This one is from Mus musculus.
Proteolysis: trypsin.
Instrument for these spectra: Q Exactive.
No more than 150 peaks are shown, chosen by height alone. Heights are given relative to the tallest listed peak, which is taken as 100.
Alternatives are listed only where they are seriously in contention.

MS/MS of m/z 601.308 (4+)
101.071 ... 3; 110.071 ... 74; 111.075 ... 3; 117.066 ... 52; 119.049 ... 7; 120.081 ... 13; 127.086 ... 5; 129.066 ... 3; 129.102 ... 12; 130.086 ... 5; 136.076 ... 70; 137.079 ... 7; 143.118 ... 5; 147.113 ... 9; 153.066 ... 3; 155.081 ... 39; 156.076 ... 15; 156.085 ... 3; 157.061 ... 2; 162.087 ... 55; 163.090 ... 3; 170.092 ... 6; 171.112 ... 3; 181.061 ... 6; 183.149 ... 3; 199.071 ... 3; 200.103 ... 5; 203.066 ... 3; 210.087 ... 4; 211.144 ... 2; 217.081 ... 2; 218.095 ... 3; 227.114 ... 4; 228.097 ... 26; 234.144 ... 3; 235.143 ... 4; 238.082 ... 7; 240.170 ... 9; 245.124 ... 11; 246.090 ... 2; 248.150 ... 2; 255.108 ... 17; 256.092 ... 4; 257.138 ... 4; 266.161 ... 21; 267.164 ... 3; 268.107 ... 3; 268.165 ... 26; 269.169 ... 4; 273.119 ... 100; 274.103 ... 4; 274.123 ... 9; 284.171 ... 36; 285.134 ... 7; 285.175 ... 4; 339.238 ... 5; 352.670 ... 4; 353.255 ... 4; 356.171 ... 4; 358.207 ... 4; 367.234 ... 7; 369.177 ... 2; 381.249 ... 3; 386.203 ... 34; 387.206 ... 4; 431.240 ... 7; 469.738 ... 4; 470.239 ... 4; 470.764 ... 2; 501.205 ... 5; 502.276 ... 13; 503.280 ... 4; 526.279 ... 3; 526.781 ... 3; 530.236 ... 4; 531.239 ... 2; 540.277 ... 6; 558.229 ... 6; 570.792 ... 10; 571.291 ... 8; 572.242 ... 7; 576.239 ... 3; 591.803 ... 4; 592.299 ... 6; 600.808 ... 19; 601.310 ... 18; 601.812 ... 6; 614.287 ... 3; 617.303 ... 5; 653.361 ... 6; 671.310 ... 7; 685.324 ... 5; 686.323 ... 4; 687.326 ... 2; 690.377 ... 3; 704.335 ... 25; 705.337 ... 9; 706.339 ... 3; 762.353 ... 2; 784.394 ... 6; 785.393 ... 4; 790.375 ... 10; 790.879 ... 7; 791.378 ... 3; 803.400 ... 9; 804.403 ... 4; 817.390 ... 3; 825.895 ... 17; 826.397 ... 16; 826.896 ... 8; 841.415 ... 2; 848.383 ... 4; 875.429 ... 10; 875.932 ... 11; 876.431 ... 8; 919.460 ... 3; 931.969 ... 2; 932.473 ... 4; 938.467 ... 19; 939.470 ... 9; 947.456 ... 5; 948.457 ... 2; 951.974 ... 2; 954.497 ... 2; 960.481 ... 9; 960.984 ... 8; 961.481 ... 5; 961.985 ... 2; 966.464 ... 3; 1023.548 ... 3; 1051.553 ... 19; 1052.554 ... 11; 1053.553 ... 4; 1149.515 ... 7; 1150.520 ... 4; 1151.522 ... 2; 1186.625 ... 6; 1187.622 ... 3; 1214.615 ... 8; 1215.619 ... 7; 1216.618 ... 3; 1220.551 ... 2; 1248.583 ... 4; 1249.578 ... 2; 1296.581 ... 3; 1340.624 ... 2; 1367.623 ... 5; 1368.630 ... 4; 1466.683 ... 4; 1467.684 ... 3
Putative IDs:
1. (+57.02)-SQLPGIVAGGRDDLYVSDAFHK (favoured, 70%)
2. something else (outside chance, 30%)
Peak identities:
- 101.071: imm Q
- 110.071: imm H
- 111.075: imm H 13C
- 117.066: a1
- 120.081: imm F
- 127.086: internal PG-CO
- 129.066: internal AG
- 129.102: y1-H2O
- 130.086: y1-NH3
- 136.076: imm Y
- 137.079: imm Y 13C
- 143.118: internal GI-CO
- 147.113: y1
- 155.081: internal PG
- 156.085: internal PG 13C
- 171.112: internal GI
- 183.149: internal LP-CO
- 203.066: internal SD
- 211.144: internal LP
- 245.124: a2
- 255.108: b2-H2O
- 256.092: b2-NH3
- 257.138: internal FH-CO
- 266.161: y2-H2O
- 267.164: y2-H2O 13C
- 268.165: internal LPG
- 269.169: internal LPG 13C
- 273.119: b2
- 274.103: internal SDA
- 274.123: b2 13C
- 284.171: y2
- 285.134: internal FH
- 285.175: y2 13C
- 352.670: y6++
- 356.171: internal AFH
- 358.207: a3
- 367.234: internal PGIV
- 369.177: b3-NH3
- 381.249: internal LPGI
- 386.203: b3
- 387.206: b3 13C
- 431.240: y3
- 502.276: y4
- 503.280: y4 13C
- 540.277: b5
- 601.310: precursor++++
- 617.303: y5
- 653.361: b6
- 704.335: y6
- 705.337: y6 13C
- 706.339: y6 13C2
- 790.375: y14++
- 790.879: y14++ 13C
- 791.378: y14++ 13C2
- 803.400: y7
- 804.403: y7 13C
- 817.390: y15-NH3++
- 825.895: y15++
- 826.397: y15++ 13C
- 826.896: y15++ 13C2
- 875.429: y16++
- 875.932: y16++ 13C
- 876.431: y16++ 13C2
- 931.969: y17++
- 932.473: y17++ 13C
- 951.974: y18-NH3++
- 960.481: y18++
- 960.984: y18++ 13C
- 961.481: y18++ 13C2
- 961.985: y18++ 13C3
- 966.464: y8